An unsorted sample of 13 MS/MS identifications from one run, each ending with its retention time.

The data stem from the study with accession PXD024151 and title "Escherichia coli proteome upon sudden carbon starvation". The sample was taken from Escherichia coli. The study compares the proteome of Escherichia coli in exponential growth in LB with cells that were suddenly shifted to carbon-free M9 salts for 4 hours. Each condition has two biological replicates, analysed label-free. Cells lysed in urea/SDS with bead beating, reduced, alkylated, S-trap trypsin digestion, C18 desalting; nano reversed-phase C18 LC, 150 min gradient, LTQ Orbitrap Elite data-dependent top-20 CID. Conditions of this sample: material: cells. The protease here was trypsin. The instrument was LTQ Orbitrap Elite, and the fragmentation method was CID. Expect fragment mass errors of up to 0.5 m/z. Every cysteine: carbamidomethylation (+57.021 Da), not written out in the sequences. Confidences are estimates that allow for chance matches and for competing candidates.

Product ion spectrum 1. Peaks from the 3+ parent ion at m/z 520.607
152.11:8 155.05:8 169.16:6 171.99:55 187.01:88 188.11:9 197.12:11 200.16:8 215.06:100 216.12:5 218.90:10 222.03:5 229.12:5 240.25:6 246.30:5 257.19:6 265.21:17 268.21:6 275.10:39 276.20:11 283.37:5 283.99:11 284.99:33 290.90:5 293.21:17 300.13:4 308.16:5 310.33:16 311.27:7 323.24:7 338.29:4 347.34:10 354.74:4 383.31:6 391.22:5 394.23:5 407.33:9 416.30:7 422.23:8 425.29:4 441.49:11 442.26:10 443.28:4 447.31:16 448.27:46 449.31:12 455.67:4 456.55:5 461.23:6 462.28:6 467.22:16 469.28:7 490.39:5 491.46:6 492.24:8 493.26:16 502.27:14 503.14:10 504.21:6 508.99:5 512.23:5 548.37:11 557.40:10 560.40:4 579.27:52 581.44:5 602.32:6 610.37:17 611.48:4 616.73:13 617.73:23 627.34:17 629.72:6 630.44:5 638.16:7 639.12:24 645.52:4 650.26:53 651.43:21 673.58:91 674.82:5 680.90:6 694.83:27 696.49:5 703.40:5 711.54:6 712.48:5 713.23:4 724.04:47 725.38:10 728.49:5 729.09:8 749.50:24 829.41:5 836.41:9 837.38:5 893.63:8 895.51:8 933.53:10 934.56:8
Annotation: 347.34 (y3 +SLK); 448.27 (y4 +T); 579.27 (y5 +M); 650.26 (y6 +A); 836.41 (y7 +W); 933.53 (y8 +P); 467.22 (y8^2); 694.83 (y12^2); 171.99 (b2 +GN); 284.99 (b3 +L); 627.34 (b6 +DRA); 155.05 (b2-NH3); 449.31 (y4 M+1); 651.43 (y6 M+1); 837.38 (y7 M+1); 934.56 (y8 M+1)
Top candidate: GNLDRAPWAMTSLK
Assignment confidence: 0.99
Next best: nothing close
Elution time: 96.6 minutes

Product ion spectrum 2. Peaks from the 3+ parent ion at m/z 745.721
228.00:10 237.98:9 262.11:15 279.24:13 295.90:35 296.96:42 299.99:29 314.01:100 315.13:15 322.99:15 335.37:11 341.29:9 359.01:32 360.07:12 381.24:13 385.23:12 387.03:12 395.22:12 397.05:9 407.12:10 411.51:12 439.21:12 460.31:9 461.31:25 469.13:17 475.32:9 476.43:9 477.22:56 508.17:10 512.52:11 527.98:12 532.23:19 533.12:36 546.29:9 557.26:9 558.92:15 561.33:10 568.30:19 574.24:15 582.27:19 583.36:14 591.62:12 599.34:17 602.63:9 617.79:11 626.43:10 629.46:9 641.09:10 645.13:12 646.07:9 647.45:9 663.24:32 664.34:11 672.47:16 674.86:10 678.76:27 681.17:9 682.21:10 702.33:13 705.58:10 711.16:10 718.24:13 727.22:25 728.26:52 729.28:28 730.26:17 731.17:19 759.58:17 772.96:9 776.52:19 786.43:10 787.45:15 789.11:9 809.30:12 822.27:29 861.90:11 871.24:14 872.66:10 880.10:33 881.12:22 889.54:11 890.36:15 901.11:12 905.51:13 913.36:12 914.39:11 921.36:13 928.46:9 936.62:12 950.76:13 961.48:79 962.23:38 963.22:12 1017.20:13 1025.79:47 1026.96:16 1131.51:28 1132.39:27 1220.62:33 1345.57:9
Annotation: 475.32 (y4); 295.90 (y5^2 +D); 880.10 (y16^2); 961.48 (y17^2 +Y); 1025.79 (y18^2 +Q); 314.01 (b3 +NAQ); 477.22 (b4 +Y); 663.24 (b6 +DA); 889.54 (b8 +LL); 1131.51 (b10 +NQ); 772.96 (b14^2); 574.24 (b5-H2O); 664.34 (b6 M+1)
Top candidate: NAQYDALLNQATQITDATKR
Assignment confidence: 0.99
Next best: nothing close
Elution time: 120.7 minutes

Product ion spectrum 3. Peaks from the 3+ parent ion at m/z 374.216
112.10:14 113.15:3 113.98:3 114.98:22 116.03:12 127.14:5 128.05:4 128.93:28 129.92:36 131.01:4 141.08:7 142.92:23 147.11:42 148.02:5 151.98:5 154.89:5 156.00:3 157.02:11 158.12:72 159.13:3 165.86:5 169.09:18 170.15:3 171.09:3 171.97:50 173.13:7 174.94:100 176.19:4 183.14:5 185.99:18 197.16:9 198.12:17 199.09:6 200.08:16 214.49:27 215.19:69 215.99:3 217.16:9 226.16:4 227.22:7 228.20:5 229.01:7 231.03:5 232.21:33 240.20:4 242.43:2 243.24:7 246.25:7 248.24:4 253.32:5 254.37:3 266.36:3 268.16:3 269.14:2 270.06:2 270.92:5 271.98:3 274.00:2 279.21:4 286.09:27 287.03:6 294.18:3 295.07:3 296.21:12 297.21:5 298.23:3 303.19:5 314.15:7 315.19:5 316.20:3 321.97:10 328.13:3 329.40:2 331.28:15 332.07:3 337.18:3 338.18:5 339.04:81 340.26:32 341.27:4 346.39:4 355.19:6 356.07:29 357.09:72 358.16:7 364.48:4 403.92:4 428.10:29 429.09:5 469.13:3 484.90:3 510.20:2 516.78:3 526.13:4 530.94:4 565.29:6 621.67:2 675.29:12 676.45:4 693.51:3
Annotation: 174.94 (y1 +R); 232.21 (y2 +G); 331.28 (y3 +V); 565.29 (y5 +HP); 185.99 (b2 +AN); 157.02 (y1-H2O); 675.29 (b6-H2O); 158.12 (a2 or b3^2); 214.49 (y4^2 or b4^2); 428.10 (y4 or b4); 676.45 (b6-H2O M+1)
Top candidate: ANEIKHPVGR
Assignment confidence: 0.99
Next best: nothing close
Elution time: 9.4 minutes

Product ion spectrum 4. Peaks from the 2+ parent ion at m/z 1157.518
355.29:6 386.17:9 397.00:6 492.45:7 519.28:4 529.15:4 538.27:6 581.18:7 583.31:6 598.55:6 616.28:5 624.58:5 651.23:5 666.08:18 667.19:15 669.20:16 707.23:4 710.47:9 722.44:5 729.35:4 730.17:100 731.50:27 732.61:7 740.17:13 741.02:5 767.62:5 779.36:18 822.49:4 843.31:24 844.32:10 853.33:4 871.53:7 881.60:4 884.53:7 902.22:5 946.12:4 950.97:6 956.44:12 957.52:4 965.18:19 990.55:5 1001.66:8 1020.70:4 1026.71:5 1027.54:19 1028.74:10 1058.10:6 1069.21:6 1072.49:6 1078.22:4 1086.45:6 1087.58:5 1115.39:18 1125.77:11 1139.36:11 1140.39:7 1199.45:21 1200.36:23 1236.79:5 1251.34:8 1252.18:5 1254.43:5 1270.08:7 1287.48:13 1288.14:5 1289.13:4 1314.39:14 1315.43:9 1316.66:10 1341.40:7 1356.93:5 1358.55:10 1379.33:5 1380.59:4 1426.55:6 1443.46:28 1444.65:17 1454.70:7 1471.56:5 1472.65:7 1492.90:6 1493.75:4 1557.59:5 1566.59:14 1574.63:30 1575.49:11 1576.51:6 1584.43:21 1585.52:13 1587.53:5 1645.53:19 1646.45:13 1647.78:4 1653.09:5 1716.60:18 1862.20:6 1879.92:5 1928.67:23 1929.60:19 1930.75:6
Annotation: 583.31 (y4); 730.17 (y5 +F); 843.31 (y6 +I); 956.44 (y7 +L); 1027.54 (y8 +A); 1199.45 (y10 +GD); 1314.39 (y11 +D); 1443.46 (y12 +E); 1574.63 (y13 +M); 1645.53 (y14 +A); 1716.60 (y15 +A); 1928.67 (y17 +PD); 965.18 (y17^2); 386.17 (b4); 669.20 (b7 +PDA); 740.17 (b8 +A); 1115.39 (b11 +MED); 1287.48 (b13 +GD); 1358.55 (b14 +A); 1471.56 (b15 +L); 1584.43 (b16 +I); 1426.55 (y12-NH3); 1557.59 (y13-NH3); 581.18 (b6-NH3); 651.23 (b7-H2O); 853.33 (b9-H2O); 1341.40 (b14-NH3); 1566.59 (b16-H2O); 741.02 (b8 M+1); 844.32 (y6 M+1); 957.52 (y7 M+1); 1315.43 (y11 M+1); 1444.65 (y12 M+1); 1575.49 (y13 M+1); 1585.52 (b16 M+1); 1646.45 (y14 M+1); 1929.60 (y17 M+1)
Top candidate: AEGQPDAAMEDGDALIFM(ox)NFR
Assignment confidence: 0.99
Next best: nothing close
Elution time: 136.9 minutes

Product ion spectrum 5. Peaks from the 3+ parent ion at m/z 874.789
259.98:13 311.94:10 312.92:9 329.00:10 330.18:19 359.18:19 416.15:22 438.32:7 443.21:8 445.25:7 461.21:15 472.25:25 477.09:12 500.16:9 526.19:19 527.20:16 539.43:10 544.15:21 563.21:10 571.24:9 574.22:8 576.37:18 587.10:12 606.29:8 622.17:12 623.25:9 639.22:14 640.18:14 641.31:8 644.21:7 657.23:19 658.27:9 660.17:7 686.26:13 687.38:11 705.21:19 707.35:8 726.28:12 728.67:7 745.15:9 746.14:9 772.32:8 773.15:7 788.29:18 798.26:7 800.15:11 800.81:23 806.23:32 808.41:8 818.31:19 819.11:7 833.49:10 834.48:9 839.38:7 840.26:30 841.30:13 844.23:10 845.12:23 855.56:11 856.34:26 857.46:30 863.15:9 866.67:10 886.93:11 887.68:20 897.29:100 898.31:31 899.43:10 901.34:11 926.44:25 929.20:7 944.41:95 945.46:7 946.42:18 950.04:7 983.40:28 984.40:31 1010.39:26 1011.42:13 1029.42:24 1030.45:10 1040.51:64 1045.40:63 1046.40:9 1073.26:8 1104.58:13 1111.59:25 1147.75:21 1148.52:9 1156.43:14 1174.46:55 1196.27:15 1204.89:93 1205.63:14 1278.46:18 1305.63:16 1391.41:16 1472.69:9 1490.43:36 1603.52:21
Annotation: 461.21 (y5); 576.37 (y6 +D); 818.31 (y8 +NQ); 946.42 (y9 +Q); 1045.40 (y10 +V); 644.21 (y12^2 +LK); 800.81 (y15^2 +LNS); 844.23 (y16^2 +S); 926.44 (y17^2 +Y); 983.40 (y18^2 +D); 1040.51 (y19^2 +L); 1147.75 (y21^2 +SQ); 1204.89 (y22^2 +N); 329.00 (b3 +TIN); 416.15 (b4 +S); 544.15 (b5 +Q); 657.23 (b6 +L); 772.32 (b7 +D); 839.38 (b15^2); 330.18 (y4-H2O); 443.21 (y5-H2O); 686.26 (y7-H2O); 929.20 (y9-NH3); 1156.43 (y11-NH3); 526.19 (b5-H2O); 639.22 (b6-H2O); 658.27 (b6 M+1); 819.11 (y8 M+1); 1046.40 (y10 M+1)
Top candidate: TINSQLDYSLNSLKVQNQDLGSGK
Assignment confidence: 0.99
Next best: nothing close
Elution time: 113.7 minutes

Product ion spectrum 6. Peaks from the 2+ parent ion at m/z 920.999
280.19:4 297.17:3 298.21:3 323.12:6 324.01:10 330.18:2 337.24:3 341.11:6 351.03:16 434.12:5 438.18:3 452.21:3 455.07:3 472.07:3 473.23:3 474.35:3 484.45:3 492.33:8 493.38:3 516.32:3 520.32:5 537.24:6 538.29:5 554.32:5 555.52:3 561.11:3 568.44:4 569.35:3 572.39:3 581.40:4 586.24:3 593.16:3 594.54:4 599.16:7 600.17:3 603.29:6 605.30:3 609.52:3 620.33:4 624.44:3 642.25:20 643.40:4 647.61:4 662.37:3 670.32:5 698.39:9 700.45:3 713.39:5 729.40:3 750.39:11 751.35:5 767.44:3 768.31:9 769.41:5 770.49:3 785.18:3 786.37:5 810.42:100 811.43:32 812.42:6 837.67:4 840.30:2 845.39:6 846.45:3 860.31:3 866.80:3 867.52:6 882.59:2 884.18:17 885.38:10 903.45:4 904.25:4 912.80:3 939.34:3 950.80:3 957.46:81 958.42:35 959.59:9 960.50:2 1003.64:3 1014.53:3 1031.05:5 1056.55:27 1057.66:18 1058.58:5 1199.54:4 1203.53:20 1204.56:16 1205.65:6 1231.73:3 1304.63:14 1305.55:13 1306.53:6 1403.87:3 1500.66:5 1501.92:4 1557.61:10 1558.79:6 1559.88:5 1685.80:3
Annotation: 642.25 (y6); 713.39 (y7 +A); 810.42 (y8 +P); 957.46 (y9 +F); 1056.55 (y10 +V); 1203.53 (y11 +F); 1304.63 (y12 +T); 1500.66 (y14 +PV); 1557.61 (y15 +G); 341.11 (b3 +WPG); 438.18 (b4 +P); 537.24 (b5 +V); 1199.54 (b11); 939.34 (y9-H2O); 323.12 (b3-H2O); 324.01 (b3-NH3); 620.33 (b6-H2O); 767.44 (b7-H2O); 768.31 (b7-NH3); 643.40 (y6 M+1); 769.41 (b7-NH3 M+1); 811.43 (y8 M+1); 958.42 (y9 M+1); 1057.66 (y10 M+1); 1204.56 (y11 M+1); 1305.55 (y12 M+1); 1558.79 (y15 M+1)
Top candidate: WPGPVTFVFPAPATTPR
Assignment confidence: 0.99
Next best: nothing close
Elution time: 138.7 minutes

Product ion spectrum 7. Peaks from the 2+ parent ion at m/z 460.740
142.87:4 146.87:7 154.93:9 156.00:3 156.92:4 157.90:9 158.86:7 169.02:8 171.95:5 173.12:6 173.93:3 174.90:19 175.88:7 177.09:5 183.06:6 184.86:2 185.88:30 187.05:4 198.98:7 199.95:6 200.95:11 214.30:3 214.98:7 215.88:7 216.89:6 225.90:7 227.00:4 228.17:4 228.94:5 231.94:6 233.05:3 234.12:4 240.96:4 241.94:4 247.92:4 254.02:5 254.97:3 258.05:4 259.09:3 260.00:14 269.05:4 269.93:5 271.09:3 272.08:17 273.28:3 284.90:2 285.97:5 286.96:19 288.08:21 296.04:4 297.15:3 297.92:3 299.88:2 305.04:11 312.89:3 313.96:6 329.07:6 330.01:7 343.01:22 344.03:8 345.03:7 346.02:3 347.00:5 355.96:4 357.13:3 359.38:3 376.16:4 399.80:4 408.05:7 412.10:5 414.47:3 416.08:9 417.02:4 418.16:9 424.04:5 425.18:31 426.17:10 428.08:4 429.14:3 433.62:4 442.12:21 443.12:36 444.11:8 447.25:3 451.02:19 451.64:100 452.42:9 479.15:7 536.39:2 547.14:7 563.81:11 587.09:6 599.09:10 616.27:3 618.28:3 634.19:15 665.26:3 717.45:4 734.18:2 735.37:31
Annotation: 305.04 (y3 +GTK); 418.16 (y4 +I); 547.14 (y5 +E); 634.19 (y6 +S); 735.37 (y7 +T); 425.18 (y8^2 +N); 185.88 (b2 +AN); 286.96 (b3 +T); 288.08 (y3-NH3); 169.02 (b2-NH3); 269.05 (b3-H2O); 599.09 (b6-NH3); 157.90 (a2); 451.64 (precursor-H2O^2)
Top candidate: ANTSEIGTK
Assignment confidence: 0.99
Next best: nothing close
Elution time: 12.6 minutes

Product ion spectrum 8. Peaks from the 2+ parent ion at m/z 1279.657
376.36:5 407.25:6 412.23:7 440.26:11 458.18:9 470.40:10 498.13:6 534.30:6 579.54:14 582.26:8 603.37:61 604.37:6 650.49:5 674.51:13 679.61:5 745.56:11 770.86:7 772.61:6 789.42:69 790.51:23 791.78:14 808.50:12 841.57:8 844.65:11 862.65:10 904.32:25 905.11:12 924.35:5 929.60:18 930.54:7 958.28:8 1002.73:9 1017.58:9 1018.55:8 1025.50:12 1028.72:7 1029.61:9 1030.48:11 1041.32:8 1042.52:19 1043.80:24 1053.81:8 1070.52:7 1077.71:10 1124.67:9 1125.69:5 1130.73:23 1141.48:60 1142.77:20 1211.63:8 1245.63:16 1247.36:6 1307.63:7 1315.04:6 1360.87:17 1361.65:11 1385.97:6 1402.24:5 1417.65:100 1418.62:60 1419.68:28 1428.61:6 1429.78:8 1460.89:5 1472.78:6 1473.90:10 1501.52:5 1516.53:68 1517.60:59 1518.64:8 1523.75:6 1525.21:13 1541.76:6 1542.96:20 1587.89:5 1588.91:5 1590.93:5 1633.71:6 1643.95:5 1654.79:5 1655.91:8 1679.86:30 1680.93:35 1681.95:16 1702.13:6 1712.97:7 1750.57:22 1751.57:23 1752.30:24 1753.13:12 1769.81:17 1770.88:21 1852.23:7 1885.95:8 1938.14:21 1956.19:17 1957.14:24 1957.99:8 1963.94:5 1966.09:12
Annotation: 407.25 (y3 +MEK); 603.37 (y5 +PV); 789.42 (y6 +W); 904.32 (y7 +D); 1017.58 (y8 +I); 1130.73 (y9 +L); 1245.63 (y10 +D); 1417.65 (y12 +GD); 1516.53 (y13 +V); 1679.86 (y14 +Y); 1750.57 (y15 +A); 1963.94 (y17 +NV); 808.50 (b8); 1042.52 (b10 +AY); 1141.48 (b11 +V); 1428.61 (b14 +GDD); 1541.76 (b15 +L); 1654.79 (b16 +I); 1769.81 (b17 +D); 1956.19 (b18 +W); 1025.50 (b10-NH3); 1124.67 (b11-NH3); 1523.75 (b15-H2O); 604.37 (y5 M+1); 1125.69 (b11-NH3 M+1); 1418.62 (y12 M+1); 1517.60 (y13 M+1); 1680.93 (y14 M+1); 1751.57 (y15 M+1); 1770.88 (b17 M+1); 1957.14 (b18 M+1)
Top candidate: LAIAPENVAYVGDDLIDWPVMEK
Assignment confidence: 0.99
Next best: nothing close
Elution time: 146.0 minutes

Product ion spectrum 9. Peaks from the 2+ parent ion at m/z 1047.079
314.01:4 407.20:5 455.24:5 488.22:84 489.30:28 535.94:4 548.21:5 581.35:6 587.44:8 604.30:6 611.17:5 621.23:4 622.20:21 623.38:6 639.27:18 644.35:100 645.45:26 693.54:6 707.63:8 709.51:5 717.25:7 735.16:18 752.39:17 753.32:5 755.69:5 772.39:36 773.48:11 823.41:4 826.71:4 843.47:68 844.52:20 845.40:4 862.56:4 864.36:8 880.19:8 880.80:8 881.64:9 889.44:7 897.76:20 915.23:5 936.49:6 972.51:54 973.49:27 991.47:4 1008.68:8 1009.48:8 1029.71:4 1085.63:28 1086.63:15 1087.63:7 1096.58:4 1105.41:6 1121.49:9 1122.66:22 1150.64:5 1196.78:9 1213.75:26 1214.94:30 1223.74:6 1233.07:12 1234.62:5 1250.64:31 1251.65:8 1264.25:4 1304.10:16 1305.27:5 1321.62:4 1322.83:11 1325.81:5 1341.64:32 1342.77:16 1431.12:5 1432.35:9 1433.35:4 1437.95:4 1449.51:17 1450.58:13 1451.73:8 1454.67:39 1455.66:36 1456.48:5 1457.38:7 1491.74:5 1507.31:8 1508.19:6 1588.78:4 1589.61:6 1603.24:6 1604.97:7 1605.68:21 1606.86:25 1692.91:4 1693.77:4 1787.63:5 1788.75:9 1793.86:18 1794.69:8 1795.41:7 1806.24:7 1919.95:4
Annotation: 488.22 (y4); 587.44 (y5 +V); 644.35 (y6 +G); 772.39 (y7 +Q); 843.47 (y8 +A); 972.51 (y9 +E); 1085.63 (y10 +L); 1213.75 (y11 +Q); 1341.64 (y12 +Q); 1454.67 (y13 +L); 1793.86 (y16 +PEI); 897.76 (y16^2); 639.27 (b6); 752.39 (b7 +L); 1121.49 (b10 +QQL); 1250.64 (b11 +E); 1321.62 (b12 +A); 1605.68 (b15 +QGV); 1692.91 (b16 +S); 621.23 (b6-H2O); 622.20 (b6-NH3); 991.47 (b9-NH3); 1588.78 (b15-NH3); 611.17 (a6); 489.30 (y4 M+1); 623.38 (b6-NH3 M+1); 645.45 (y6 M+1); 753.32 (b7 M+1); 773.48 (y7 M+1); 844.52 (y8 M+1); 973.49 (y9 M+1); 1086.63 (y10 M+1); 1251.65 (b11 M+1); 1342.77 (y12 M+1); 1455.66 (y13 M+1); 1606.86 (b15 M+1); 1693.77 (b16 M+1); 1794.69 (y16 M+1)
Top candidate: NANPEILQQLEAQGVSILR
Assignment confidence: 0.99
Next best: nothing close
Elution time: 143.8 minutes

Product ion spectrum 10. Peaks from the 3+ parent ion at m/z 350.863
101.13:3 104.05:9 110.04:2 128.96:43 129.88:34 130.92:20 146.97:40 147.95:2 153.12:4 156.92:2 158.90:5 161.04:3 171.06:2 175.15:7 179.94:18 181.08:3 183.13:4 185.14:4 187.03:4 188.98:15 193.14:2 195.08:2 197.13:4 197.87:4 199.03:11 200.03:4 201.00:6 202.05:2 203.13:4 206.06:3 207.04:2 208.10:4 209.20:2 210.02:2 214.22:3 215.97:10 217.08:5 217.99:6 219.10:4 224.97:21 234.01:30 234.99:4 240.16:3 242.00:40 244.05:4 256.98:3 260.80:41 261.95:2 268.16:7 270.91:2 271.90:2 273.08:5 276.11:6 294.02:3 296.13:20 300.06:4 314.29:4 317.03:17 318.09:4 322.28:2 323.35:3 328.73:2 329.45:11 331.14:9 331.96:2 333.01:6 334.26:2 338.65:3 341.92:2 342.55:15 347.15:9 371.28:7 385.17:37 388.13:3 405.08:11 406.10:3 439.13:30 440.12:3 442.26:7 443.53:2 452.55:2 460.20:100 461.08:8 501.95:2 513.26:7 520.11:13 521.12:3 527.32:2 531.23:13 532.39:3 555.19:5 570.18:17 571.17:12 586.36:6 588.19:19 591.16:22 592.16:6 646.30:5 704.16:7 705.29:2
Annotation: 146.97 (y1 +K); 234.01 (y2 +S); 347.15 (y3 +I); 460.20 (y4 +L); 531.23 (y5 +A); 646.30 (y6 +D); 405.08 (b3 +(pyro)-QRH); 520.11 (b4 +D); 260.80 (b4^2); 591.16 (b5 +A); 296.13 (b5^2); 704.16 (b6 +L); 128.96 (y1-H2O); 215.97 (y2-H2O); 110.04 (imm. H); 406.10 (b3 M+1); 461.08 (y4 M+1); 521.12 (b4 M+1); 532.39 (y5 M+1); 592.16 (b5 M+1); 705.29 (b6 M+1)
Top candidate: (pyro)-QRHDALISK
Assignment confidence: 0.99
Next best: nothing close
Elution time: 19.9 minutes

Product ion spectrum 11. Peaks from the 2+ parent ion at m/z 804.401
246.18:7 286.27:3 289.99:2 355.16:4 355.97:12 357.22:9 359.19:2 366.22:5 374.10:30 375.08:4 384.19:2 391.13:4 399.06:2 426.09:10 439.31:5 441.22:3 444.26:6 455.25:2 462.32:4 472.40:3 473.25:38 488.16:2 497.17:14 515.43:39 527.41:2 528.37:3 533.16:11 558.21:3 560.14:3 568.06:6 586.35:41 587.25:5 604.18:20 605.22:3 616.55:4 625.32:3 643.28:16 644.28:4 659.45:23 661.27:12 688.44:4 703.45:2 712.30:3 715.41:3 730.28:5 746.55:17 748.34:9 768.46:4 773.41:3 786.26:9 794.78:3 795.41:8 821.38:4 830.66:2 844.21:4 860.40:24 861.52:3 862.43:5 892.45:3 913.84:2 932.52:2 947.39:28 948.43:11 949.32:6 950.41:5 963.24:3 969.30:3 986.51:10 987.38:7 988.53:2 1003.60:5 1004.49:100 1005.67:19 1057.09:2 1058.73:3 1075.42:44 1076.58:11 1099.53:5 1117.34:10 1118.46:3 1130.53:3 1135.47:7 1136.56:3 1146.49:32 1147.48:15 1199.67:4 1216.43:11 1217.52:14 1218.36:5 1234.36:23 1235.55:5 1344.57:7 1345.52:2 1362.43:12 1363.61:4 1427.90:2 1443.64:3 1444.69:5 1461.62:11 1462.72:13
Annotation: 246.18 (y2 +VK); 374.10 (y3 +Q); 473.25 (y4 +V); 659.45 (y5 +W); 860.40 (y7 +NS); 947.39 (y8 +S); 1004.49 (y9 +G); 1075.42 (y10 +A); 1146.49 (y11 +A); 1217.52 (y12 +A); 391.13 (b4); 533.16 (b6 +AA); 604.18 (b7 +A); 661.27 (b8 +G); 748.34 (b9 +S); 862.43 (b10 +N); 1135.47 (b12 +SW); 1234.36 (b13 +V); 1362.43 (b14 +Q); 1461.62 (b15 +V); 357.22 (y3-NH3); 455.25 (y4-H2O); 986.51 (y9-H2O); 643.28 (b8-H2O); 730.28 (b9-H2O); 844.21 (b10-H2O); 1117.34 (b12-H2O); 1216.43 (b13-H2O); 1344.57 (b14-H2O); 1443.64 (b15-H2O); 375.08 (y3 M+1); 605.22 (b7 M+1); 644.28 (b8-H2O M+1); 861.52 (y7 M+1); 948.43 (y8 M+1); 1005.67 (y9 M+1); 1076.58 (y10 M+1); 1136.56 (b12 M+1); 1147.48 (y11 M+1); 1218.36 (y12 M+1); 1235.55 (b13 M+1); 1363.61 (b14 M+1)
Top candidate: TMASAAAGSNSWVQVK
Assignment confidence: 0.99
Next best: nothing close
Elution time: 80.3 minutes

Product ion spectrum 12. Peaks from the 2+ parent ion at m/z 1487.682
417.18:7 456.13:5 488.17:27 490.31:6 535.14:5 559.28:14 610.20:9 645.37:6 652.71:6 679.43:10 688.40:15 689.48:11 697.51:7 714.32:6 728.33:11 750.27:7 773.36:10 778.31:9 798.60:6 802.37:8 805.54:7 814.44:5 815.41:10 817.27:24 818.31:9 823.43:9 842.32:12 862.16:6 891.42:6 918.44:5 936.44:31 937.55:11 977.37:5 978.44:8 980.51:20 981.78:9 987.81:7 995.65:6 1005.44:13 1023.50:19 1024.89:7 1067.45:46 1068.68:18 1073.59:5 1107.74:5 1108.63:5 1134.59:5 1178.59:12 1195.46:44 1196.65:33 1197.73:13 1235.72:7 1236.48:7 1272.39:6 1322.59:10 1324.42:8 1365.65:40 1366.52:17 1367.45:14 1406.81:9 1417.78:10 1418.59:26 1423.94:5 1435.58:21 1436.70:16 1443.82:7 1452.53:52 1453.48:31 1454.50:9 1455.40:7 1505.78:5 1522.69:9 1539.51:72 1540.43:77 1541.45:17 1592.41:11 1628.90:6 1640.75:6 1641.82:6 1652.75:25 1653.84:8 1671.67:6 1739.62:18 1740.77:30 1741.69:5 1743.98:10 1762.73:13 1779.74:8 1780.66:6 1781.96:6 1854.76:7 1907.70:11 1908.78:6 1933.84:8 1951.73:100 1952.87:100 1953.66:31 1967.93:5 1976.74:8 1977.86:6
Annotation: 488.17 (y5); 559.28 (y6 +A); 688.40 (y7 +E); 817.27 (y8 +E); 980.51 (y9 +Y); 1067.45 (y10 +S); 1195.46 (y11 +Q); 1365.65 (y13 +GI); 1452.53 (y14 +S); 1539.51 (y15 +S); 1652.75 (y16 +L); 1739.62 (y17 +S); 1854.76 (y18 +D); 1951.73 (y19 +P); 610.20 (b5); 773.36 (b6 +Y); 936.44 (b7 +Y); 1023.50 (b8 +S); 1322.59 (b11 +PDS); 1435.58 (b12 +L); 1522.69 (b13 +S); 1779.74 (b16 +SGI); 1907.70 (b17 +Q); 1178.59 (y11-NH3); 1933.84 (y19-H2O); 918.44 (b7-H2O); 1005.44 (b8-H2O); 1976.74 (b18-H2O); 818.31 (y8 M+1); 937.55 (b7 M+1); 1196.65 (y11 M+1); 1366.52 (y13 M+1); 1436.70 (b12 M+1); 1453.48 (y14 M+1); 1653.84 (y16 M+1); 1780.66 (b16 M+1); 1908.78 (b17 M+1); 1952.87 (y19 M+1)
Top candidate: LFGEYYYSPDSLSSGIQSYEEANAGAR
Assignment confidence: 0.99
Next best: nothing close
Elution time: 135.9 minutes

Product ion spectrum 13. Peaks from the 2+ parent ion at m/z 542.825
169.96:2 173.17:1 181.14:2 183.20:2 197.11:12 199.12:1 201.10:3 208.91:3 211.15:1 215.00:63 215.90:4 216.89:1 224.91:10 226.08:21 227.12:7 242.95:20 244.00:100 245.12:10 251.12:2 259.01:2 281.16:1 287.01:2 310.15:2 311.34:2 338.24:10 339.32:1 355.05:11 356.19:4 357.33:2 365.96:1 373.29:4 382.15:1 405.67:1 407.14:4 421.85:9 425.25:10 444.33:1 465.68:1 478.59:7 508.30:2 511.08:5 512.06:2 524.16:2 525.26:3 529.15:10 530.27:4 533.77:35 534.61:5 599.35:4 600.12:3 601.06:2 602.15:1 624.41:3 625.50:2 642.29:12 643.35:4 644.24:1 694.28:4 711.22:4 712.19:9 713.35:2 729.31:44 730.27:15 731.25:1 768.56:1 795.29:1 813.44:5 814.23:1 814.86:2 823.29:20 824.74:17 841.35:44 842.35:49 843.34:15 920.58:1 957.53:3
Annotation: 244.00 (y2 +PK); 529.15 (y4 +RE); 642.29 (y5 +L); 729.31 (y6 +S); 842.35 (y7 +L); 421.85 (y7^2); 242.95 (b2 +EI); 841.35 (b7); 226.08 (y2-H2O); 355.05 (y3-H2O); 511.08 (y4-H2O); 711.22 (y6-H2O); 224.91 (b2-H2O); 425.25 (b4-H2O); 694.28 (b6-H2O); 823.29 (b7-H2O); 215.00 (a2); 813.44 (a7); 712.19 (b6 or y6-NH3); 533.77 (precursor-H2O^2); 512.06 (y4-H2O M+1); 530.27 (y4 M+1); 643.35 (y5 M+1); 730.27 (y6 M+1); 843.34 (y7 M+1)
Top candidate: EILSLREPK
Assignment confidence: 0.99
Next best: nothing close
Elution time: 60.1 minutes